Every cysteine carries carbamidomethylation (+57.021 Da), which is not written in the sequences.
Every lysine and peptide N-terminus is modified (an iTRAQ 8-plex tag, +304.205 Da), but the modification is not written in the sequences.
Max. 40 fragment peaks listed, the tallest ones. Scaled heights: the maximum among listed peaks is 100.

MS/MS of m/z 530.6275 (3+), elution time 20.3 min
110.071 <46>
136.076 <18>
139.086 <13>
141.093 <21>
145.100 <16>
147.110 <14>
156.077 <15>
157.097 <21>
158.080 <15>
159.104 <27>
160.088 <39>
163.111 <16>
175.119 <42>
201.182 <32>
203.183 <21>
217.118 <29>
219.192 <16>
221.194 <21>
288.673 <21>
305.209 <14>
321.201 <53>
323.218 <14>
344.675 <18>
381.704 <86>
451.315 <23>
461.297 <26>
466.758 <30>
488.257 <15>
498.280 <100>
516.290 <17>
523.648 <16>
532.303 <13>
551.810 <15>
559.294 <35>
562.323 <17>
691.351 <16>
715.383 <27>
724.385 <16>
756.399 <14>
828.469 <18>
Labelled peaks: b4^2 at 381.70, y1 at 175.12, y5 at 559.29, b6^2 at 466.76, y7 at 715.38, b2^2 at 288.67, y8 at 828.47, b7^2 at 516.29, y4 at 488.26, b8^2 at 551.81, whole tag at 305.21
Possible identities:
  RDADIGVAQANR - near certain, 99%
Modified residues: only the fixed ones
Molecular formula: C58[13C]7H112N23[15N]O22
Calculated monoisotopic mass: 1588.8588 Da
Precursor mass error: +1.2 ppm
Bond coverage: 7 of 11
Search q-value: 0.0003
Species: Penaeus vannamei
Precursor neutral mass: 1588.861 Da
Order not fixed by the main ion series: R1-D2, A3-D4, Q9-N11

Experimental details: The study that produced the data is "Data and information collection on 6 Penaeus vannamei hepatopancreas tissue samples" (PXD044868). The sample under study is from Penaeus vannamei. Experimental condition: material: hepatopancreas; treatment: white spot syndrome virus infection; time: 12 h post infection. Proteolysis was carried out with trypsin. Spectra from Q Exactive HF.